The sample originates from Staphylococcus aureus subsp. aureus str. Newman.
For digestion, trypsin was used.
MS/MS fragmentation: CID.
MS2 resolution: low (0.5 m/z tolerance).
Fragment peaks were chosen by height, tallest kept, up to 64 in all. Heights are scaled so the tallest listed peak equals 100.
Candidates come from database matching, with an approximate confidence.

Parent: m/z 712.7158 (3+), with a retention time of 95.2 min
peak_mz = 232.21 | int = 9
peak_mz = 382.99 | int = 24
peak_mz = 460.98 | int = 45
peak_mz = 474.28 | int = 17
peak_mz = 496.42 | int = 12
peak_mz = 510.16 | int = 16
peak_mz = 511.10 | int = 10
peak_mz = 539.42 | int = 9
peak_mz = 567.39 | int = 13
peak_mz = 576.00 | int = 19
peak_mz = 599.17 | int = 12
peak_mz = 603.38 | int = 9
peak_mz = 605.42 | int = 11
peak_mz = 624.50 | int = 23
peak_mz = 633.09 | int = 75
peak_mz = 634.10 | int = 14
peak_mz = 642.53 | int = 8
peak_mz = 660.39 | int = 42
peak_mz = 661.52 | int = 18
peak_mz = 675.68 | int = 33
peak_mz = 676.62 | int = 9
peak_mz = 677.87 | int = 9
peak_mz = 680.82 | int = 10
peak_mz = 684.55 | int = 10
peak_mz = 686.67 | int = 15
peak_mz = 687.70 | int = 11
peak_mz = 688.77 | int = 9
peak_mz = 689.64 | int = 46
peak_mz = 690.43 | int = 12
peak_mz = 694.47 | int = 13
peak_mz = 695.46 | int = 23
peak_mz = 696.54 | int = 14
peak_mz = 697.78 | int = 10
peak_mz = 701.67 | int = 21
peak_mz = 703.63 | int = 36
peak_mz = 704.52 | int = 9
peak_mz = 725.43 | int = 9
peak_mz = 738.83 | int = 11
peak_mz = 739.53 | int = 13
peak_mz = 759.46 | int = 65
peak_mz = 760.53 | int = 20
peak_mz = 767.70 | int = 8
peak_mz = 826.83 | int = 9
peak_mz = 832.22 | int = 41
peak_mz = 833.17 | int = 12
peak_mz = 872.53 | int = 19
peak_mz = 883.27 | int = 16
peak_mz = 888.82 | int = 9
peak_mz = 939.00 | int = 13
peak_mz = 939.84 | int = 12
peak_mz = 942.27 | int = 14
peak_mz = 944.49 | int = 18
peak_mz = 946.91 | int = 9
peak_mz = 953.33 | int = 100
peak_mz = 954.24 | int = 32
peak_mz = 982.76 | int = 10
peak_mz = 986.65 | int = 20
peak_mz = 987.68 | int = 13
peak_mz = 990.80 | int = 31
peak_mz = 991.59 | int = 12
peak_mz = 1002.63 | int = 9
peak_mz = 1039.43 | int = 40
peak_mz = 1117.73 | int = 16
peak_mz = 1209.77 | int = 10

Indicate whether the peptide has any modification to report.
None.

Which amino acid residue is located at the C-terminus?
Arginine, i.e. R.

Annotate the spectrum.
232.21: y2 +GR, 474.28: y4 +IE, 603.38: y5 +E, 660.39: y6 +G, 759.46: y7 +V, 872.53: y8 +I, 986.65: y9 +N, 1117.73: y10 +M, 942.27: y17^2, 990.80: y18^2 +P, 460.98: b8^2, 576.00: b10^2 +VM, 633.09: b11^2 +N, 689.64: b12^2 +I, 767.70: b14^2 +VG, 832.22: b15^2 +E, 888.82: b16^2 +I, 953.33: b17^2 +E, 661.52: y6 isotope, 760.53: y7 isotope, 987.68: y9 isotope

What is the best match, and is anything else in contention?
RPRPNVAEVMNIVGEIEGR
How sure: 99%

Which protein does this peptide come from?
Ribose-phosphate pyrophosphokinase (prs, P65236), residues 204 to 222.

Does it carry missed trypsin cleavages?
None.